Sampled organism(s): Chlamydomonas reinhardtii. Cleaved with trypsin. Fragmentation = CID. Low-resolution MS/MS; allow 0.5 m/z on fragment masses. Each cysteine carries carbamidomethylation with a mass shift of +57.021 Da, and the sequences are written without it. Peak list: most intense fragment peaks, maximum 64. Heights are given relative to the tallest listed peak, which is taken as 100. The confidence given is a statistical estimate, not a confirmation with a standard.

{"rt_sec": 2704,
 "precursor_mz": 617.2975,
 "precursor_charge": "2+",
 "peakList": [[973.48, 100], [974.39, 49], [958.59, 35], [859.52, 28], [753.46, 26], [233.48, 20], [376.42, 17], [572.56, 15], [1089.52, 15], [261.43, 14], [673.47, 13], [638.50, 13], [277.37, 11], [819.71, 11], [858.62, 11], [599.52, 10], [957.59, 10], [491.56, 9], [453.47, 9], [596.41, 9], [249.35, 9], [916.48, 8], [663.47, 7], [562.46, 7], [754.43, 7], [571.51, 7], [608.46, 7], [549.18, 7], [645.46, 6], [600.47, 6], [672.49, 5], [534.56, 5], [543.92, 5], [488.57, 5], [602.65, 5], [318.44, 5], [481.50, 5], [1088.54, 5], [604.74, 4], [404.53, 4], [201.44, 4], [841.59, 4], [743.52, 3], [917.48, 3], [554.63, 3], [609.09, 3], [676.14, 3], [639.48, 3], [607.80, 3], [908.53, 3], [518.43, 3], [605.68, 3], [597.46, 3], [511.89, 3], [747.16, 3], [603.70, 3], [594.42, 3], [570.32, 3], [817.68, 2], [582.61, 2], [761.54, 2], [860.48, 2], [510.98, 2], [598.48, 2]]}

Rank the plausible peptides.
FIGYDFSTGAR
Reliability: firm

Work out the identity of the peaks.
233.48 = a2, 261.43 = b2, 318.44 = b3, 404.53 = y4, 453.47 = a4, 481.50 = b4, 491.56 = y5, 543.92 = y10^2, 596.41 = b5, 597.46 = b5 iso1, 638.50 = y6, 639.48 = y6 iso1, 743.52 = b6, 753.46 = y7, 754.43 = y7 iso1, 916.48 = y8, 917.48 = y8 iso1, 973.48 = y9, 974.39 = y9 iso1

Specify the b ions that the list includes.
b2, b3, b4, b5 and b6.